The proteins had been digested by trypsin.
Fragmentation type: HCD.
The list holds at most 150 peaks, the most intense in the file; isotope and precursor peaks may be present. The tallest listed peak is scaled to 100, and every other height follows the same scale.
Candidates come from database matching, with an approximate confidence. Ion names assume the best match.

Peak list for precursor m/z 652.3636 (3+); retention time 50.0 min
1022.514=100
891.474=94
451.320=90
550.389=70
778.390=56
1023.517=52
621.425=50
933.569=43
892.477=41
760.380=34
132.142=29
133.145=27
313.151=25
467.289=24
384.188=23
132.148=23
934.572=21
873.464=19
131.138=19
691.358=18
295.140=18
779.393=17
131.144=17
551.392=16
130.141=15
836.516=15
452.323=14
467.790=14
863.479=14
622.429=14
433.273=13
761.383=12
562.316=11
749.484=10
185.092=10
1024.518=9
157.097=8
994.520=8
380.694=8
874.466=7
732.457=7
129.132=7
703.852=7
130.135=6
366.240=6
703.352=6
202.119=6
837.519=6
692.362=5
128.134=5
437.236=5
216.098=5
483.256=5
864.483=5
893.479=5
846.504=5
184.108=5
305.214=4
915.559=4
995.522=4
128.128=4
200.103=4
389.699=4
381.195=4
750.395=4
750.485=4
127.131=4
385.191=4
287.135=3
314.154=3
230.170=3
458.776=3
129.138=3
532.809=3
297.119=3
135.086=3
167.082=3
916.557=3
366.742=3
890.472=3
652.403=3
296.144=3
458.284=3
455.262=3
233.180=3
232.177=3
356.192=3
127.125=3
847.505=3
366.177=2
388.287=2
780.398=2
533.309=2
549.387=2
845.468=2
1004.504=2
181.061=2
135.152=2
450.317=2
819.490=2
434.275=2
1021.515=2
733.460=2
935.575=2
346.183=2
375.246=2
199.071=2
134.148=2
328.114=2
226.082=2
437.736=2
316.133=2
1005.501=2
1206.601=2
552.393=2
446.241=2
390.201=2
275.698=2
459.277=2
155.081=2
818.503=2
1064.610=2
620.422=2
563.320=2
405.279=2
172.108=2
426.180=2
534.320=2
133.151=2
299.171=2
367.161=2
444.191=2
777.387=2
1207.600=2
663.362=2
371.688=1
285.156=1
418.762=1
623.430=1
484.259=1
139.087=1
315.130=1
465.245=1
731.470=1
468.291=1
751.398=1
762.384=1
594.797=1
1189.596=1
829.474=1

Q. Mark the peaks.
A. 127.125 tag reporter | 127.131 tag reporter | 128.128 tag reporter | 128.134 tag reporter | 129.132 tag reporter | 129.138 tag reporter | 130.135 tag reporter | 130.141 tag reporter | 131.138 tag reporter | 131.144 tag reporter | 132.142 tag reporter | 132.148 tag reporter | 133.145 tag reporter | 133.151 tag reporter | 134.148 tag reporter | 135.152 tag reporter | 157.097 PS-CO internal | 167.082 PS-H2O internal | 172.108 QA-CO internal | 185.092 PS internal | 200.103 QA internal | 216.098 SQ internal | 275.698 y2²⁺ | 287.135 SQA internal | 295.140 PSQ-H2O internal | 296.144 PSQ-H2O internal M+1 | 299.171 QAV internal | 305.214 whole tag | 313.151 PSQ internal | 314.154 PSQ internal M+1 | 316.133 MPS internal | 375.246 y4²⁺ | 384.188 PSQA internal | 385.191 PSQA internal M+1 | 405.279 a1 | 418.762 y5²⁺ | 433.273 b1 | 434.275 b1 M+1 | 444.191 MPSQ internal | 451.320 y1 | 452.323 y1 M+1 | 458.284 y6-H2O²⁺ | 458.776 y6-NH3²⁺ | 459.277 y6-NH3²⁺ M+1 | 467.289 y6²⁺ | 467.790 y6²⁺ M+1 | 468.291 y6²⁺ M+2 | 483.256 PSQAV internal | 484.259 PSQAV internal M+1 | 532.809 y7²⁺ | 533.309 y7²⁺ M+1 | 534.320 a2 | 550.389 y2 | 551.392 y2 M+1 | 552.393 y2 M+2 | 562.316 b2 | 563.320 b2 M+1 | 621.425 y3 | 622.429 y3 M+1 | 623.430 y3 M+2 | 663.362 a3 | 691.358 b3 | 692.362 b3 M+1 | 731.470 y4-H2O | 732.457 y4-NH3 | 733.460 y4-NH3 M+1 | 749.484 y4 | 750.395 a4 | 750.485 y4 M+1 | 751.398 a4 M+1 | 760.380 b4-H2O | 761.383 b4-H2O M+1 | 762.384 b4-H2O M+2 | 778.390 b4 | 779.393 b4 M+1 | 780.398 b4 M+2 | 818.503 y5-H2O | 819.490 y5-NH3 | 836.516 y5 | 837.519 y5 M+1 | 863.479 a5 | 864.483 a5 M+1 | 873.464 b5-H2O | 874.466 b5-H2O M+1 | 891.474 b5 | 892.477 b5 M+1 | 893.479 b5 M+2 | 915.559 y6-H2O | 916.557 y6-H2O M+1 | 933.569 y6 | 934.572 y6 M+1 | 935.575 y6 M+2 | 994.520 a6 | 995.522 a6 M+1 | 1004.504 b6-H2O | 1005.501 b6-H2O M+1 | 1022.514 b6 | 1023.517 b6 M+1 | 1024.518 b6 M+2 | 1064.610 y7 | 1206.601 b8 | 1207.600 b8 M+1

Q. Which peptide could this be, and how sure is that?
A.
* [TMTpro]-QEESLMPSQAVK[TMTpro], secure